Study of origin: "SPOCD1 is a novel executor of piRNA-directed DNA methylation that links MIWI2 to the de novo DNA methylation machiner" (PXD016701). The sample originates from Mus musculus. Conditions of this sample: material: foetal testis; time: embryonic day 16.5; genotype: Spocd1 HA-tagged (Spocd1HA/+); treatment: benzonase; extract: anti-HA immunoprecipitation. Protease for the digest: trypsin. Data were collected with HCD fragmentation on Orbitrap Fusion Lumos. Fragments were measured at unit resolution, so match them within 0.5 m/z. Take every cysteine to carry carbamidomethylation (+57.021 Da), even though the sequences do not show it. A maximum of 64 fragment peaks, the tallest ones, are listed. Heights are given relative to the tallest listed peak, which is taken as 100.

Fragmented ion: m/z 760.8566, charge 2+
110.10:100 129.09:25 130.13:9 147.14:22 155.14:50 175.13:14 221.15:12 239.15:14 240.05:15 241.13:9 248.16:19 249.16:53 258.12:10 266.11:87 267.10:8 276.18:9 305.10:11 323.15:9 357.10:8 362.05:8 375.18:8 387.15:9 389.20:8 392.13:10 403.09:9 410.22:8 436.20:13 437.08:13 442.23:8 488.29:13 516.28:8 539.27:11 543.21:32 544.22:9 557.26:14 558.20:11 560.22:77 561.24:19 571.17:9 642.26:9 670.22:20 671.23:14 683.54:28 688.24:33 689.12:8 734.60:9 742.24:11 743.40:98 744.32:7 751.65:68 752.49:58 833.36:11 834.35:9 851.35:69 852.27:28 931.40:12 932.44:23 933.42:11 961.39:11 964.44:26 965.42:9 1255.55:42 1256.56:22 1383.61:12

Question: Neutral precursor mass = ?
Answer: The expression (m/z − 1.00728) × 2 evaluates to 1519.699 Da.

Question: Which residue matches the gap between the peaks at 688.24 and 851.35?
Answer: Delta = 163.11; match: tyrosine (Y) (residue mass 163.06).

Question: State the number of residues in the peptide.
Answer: 12 residues in total.

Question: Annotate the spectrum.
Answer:
m/z 175.13: y1+
m/z 248.16: b2-H2O+
m/z 249.16: b2-NH3+
m/z 266.11: b2+
m/z 305.10: b3-H2O+
m/z 323.15: b3+
m/z 392.13: b4-H2O+
m/z 410.22: b4+
m/z 539.27: b5-H2O+
m/z 543.21: y4-NH3+
m/z 544.22: y4-NH3+ 13C
m/z 557.26: b5+
m/z 560.22: y4+
m/z 561.24: y4+ 13C
m/z 642.26: a6+
m/z 670.22: b6+ or y5-H2O+
m/z 688.24: y5+
m/z 689.12: y5+ 13C
m/z 751.65: prec-H2O++
m/z 833.36: b7+
m/z 851.35: y6+
m/z 852.27: y6+ 13C
m/z 961.39: b8+
m/z 964.44: y7+
m/z 965.42: y7+ 13C
m/z 1255.55: y10+
m/z 1256.56: y10+ 13C
m/z 1383.61: y11+

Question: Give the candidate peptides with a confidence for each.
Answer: HQGSFIYQPCQR
Est. probability: 99%